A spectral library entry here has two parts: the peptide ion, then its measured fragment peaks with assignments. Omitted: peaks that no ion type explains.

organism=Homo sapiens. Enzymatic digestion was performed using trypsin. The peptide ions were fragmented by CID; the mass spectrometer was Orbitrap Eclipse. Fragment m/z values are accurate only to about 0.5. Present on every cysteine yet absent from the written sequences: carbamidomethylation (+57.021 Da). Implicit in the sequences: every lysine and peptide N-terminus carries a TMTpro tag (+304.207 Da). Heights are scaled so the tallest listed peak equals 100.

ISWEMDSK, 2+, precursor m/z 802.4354
1186.68|100 (y7)
538.35|86 (y2)
418.31|80 (b1)
1066.56|75 (b6)
1187.63|64 (y7 iso1)
451.37|56 (y1)
1067.54|55 (b6 iso1)
784.46|37 (y4)
390.32|32 (a1)
539.42|31 (y2 iso1)
820.51|30 (b4)
419.29|24 (b1 iso1)
1153.63|24 (b7)
452.41|23 (y1 iso1)
653.35|22 (y3)
Conf.: secure, 99%

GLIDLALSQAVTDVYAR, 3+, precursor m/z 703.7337
644.07|100 (b10²⁺)
851.19|56 (b14²⁺)
932.72|48 (b15²⁺)
968.23|43 (b16²⁺)
744.10|34 (b12²⁺)
823.41|27 (y7)
693.55|25 (b11²⁺)
409.13|25 (y3)
724.36|22 (y6)
500.93|20 (b7²⁺)
623.33|20 (y5)
444.38|17 (b6²⁺)
544.49|17 (b8²⁺)
894.42|14 (y8)
801.66|13 (b13²⁺)
824.41|12 (y7 iso1)
887.53|9 (b6)
725.38|9 (y6 iso1)
608.46|8 (b9²⁺)
1000.61|8 (b7)
895.49|7 (y8 iso1)
508.29|7 (y4)
246.23|7 (y2)
624.33|7 (y5 iso1)
410.24|5 (y3 iso1)
1022.47|4 (y9)
1109.58|4 (y10)
588.32|4 (b3)
1001.59|4 (b7 iso1)
888.54|4 (b6 iso1)
816.47|3 (b5)
555.34|3 (y10²⁺)
1023.47|3 (y9 iso1)
Conf.: secure, 99%

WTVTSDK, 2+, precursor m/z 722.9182
994.51|100 (b6)
451.31|99 (y1)
954.58|85 (y6)
491.34|67 (b1)
754.47|65 (y4)
691.43|60 (b3)
713.76|37 (p-H2O²⁺)
592.34|37 (b2)
853.49|36 (y5)
653.42|34 (y3)
792.45|23 (b4)
995.57|20 (b6 iso1)
673.47|19 (b3-H2O)
463.34|19 (a1)
755.51|15 (y4 iso1)
566.35|15 (y2)
548.36|12 (y2-H2O)
452.35|11 (y1 iso1)
692.51|11 (b3 iso1)
955.53|11 (y6 iso1)
879.58|10 (b5)
663.47|10 (a3)
Conf.: secure, 99%

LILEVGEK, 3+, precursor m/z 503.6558
436.84|100 (b5²⁺)
465.37|84 (b6²⁺)
451.28|76 (y1)
418.28|72 (b1)
637.36|52 (y3)
773.51|48 (b4)
580.29|39 (y2)
529.90|33 (b7²⁺)
368.80|23 (y4²⁺)
387.30|18 (b4²⁺)
452.23|13 (y1 iso1)
638.43|13 (y3 iso1)
774.51|12 (b4 iso1)
872.53|11 (b5)
531.21|7 (b2)
390.29|6 (a1)
581.39|6 (y2 iso1)
319.27|6 (y3²⁺)
Conf.: secure, 99%

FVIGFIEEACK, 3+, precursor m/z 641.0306
451.35|100 (y1)
735.52|99 (y10²⁺)
611.36|77 (y2)
656.00|72 (b9²⁺)
620.46|49 (b8²⁺)
555.98|46 (b7²⁺)
491.41|35 (b6²⁺)
868.54|34 (b5)
981.61|31 (b6)
682.37|21 (y3)
612.36|15 (y2 iso1)
664.50|11 (b3)
434.93|10 (b5²⁺)
811.40|10 (y4)
982.60|9 (b6 iso1)
470.73|8 (y5²⁺)
869.53|8 (b5 iso1)
940.49|6 (y5)
721.50|6 (b4)
Conf.: secure, 98%